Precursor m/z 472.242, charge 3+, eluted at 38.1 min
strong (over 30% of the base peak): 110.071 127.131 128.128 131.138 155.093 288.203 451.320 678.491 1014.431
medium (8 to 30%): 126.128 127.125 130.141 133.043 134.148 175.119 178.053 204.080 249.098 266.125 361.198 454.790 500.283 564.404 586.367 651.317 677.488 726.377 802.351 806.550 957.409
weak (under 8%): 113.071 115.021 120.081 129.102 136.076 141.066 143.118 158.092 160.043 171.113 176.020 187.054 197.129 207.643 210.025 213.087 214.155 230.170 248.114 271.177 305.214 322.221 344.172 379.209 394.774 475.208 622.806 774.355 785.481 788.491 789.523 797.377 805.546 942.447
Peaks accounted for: 175.119 (y1), 288.203 (y2), 500.283 (y4), 726.377 (y6), 622.806 (y10(2+)), 651.317 (y11(2+)), 171.113 (b2), 158.092 (y1-NH3), 271.177 (y2-NH3), 143.118 (a2), 133.043 (Imm-C(cam))
Interpretation: LGC(+57.02)TRTPEPDIR
Confidence: confident
PTMs: carbamidomethylation on C3; Chemical formula: C58H99N19O20S; Intensity explained: 20%; Bonds covered: 6 of 11; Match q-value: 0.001; Protein's organism: Mus musculus; Order not shown by the fragments: C3-T6, P7-E8, P9-D10

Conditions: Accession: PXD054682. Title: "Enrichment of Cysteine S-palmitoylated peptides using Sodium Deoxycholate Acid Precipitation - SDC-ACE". Organisms in this study: Acyrthosiphon pisum and Mus musculus. Sample conditions: material: tissue membrane protein fraction (pooled TMT mix of six tissues); tmt channels: kidney, heart, brain, liver, brown adipose tissue, white adipose tissue (2 replicates each), tissue mixture; extract: SDC-ACE enriched de-palmitoylated peptides; method: TMTpro labelling, high pH RP fractionation, Orbitrap Exploris 480, HCD; fraction: high pH fraction 02. The protein sample was treated with trypsin for digestion. Frag. method: HCD.